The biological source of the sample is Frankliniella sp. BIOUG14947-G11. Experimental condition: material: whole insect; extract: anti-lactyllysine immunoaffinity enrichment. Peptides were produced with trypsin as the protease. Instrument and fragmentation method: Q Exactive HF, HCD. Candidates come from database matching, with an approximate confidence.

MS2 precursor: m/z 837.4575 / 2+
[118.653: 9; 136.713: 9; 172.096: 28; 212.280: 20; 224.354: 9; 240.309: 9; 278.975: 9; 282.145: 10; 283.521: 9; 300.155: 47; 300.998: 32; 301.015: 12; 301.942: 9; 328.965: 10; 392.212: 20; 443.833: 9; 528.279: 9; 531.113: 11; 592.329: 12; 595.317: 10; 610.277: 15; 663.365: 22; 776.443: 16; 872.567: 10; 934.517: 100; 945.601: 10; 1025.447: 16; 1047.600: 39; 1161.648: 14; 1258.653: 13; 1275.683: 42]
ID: ADLVNNLGTIAK(lac)SGTK
Assignment confidence: good
Calculated mass: 1672.8996 Da
Mass error: +0.5 ppm
Intensity explained: 59%
Backbone bonds with an ion: 9 of 15
Order taken from the database: A1-L3, G8-T9, S13-K16
Annotated peaks: 282.145 b3-H2O+, 300.155 b3+, 392.212 y4+, 592.329 y5+, 610.277 b6-NH3+, 663.365 y6+, 776.443 y7+, 934.517 y9+, 1047.600 y10+, 1161.648 y11+, 1258.653 y12-NH3+, 1275.683 y12+